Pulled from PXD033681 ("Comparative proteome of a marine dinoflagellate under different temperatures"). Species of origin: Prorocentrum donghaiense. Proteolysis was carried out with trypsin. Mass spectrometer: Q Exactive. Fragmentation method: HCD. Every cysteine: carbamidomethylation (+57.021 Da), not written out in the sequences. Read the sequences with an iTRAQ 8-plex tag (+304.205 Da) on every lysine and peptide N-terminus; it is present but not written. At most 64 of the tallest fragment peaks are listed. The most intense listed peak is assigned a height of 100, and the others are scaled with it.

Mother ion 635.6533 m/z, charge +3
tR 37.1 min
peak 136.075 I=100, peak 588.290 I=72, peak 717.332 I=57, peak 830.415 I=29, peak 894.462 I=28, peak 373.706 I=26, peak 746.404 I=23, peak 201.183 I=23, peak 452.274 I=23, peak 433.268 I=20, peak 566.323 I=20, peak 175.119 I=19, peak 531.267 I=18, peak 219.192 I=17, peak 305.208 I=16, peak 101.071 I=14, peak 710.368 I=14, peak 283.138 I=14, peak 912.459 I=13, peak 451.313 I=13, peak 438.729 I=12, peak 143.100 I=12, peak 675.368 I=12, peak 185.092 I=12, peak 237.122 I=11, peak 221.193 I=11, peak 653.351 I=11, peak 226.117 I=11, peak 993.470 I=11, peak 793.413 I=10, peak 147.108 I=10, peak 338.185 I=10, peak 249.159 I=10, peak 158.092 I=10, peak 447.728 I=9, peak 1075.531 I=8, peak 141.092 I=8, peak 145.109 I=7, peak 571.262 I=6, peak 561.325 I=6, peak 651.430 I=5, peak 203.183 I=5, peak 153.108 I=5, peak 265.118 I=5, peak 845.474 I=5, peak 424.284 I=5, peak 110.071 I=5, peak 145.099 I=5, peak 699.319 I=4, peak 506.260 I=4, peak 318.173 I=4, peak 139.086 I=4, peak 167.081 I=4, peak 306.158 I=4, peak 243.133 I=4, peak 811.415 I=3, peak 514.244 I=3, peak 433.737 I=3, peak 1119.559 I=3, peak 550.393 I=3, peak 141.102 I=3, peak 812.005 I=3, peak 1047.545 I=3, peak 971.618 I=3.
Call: FNSGTTYIEGPQMR
Posterior probability: 0.99
Modifications: only the fixed ones; Precursor error: -1.3 ppm; Bond coverage: 12 of 13; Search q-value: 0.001; From protein: Uncharacterized protein (PCOR1329_LOCUS72574, A0ABN9X1I9); Position in protein: 152-165; Residues whose order the peaks leave open: P11-Q12
Peak identities: 101.071 is imm Q | 136.075 is imm Y | 158.092 is y1-NH3 | 175.119 is y1 | 226.117 is internal-PQ | 237.122 is internal-TY-CO | 243.133 is internal-IE | 265.118 is internal-TY | 283.138 is internal-GPQ | 306.158 is y2 | 424.284 is a1 | 452.274 is b1 | 514.244 is y4-NH3 | 531.267 is y4 | 566.323 is b2 | 571.262 is y5-NH3 | 588.290 is y5 | 653.351 is b3 | 699.319 is y6-H2O | 710.368 is b4 | 717.332 is y6 | 793.413 is b5-H2O | 811.415 is b5 | 830.415 is y7 | 894.462 is b6-H2O | 912.459 is b6 | 993.470 is y8 | 1075.531 is b7